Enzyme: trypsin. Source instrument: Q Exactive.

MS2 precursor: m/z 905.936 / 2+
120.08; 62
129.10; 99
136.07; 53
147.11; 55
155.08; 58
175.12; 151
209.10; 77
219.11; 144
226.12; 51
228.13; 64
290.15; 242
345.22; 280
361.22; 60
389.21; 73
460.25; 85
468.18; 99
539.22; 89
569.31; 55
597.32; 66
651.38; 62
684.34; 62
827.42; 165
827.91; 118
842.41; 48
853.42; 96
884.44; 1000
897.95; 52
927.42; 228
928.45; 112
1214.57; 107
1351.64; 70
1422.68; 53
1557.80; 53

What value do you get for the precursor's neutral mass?
(m/z − 1.00728) × 2 = 1809.857 Da.

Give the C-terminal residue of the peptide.
Arginine, symbol R.

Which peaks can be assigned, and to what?
175.12 = y1, 345.22 = y3, 884.44 = y8, 1214.57 = y11, 1422.68 = y13, 219.11 = b2, 290.15 = b3, 389.21 = b4, 460.25 = b5, 597.32 = b6, 684.34 = b7, 927.42 = b9, 1351.64 = b13, 361.22 = a4, 569.31 = a6, 209.10 = internal AH, 468.18 = internal HSQD, 120.08 = imm F

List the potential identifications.
FAAVAHSQDPPTEDGLR
Confidence: 99%

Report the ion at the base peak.
The peak at m/z 884.44 belongs to y8, i.e. the last 8 residues (PPTEDGLR), charge 1+.

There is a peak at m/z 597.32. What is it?
Assignment for m/z 597.32: b6, i.e. the first 6 residues (FAAVAH), charge 1+.

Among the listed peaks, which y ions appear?
y1, y3, y8, y11 and y13.

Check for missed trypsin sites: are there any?
No site was missed.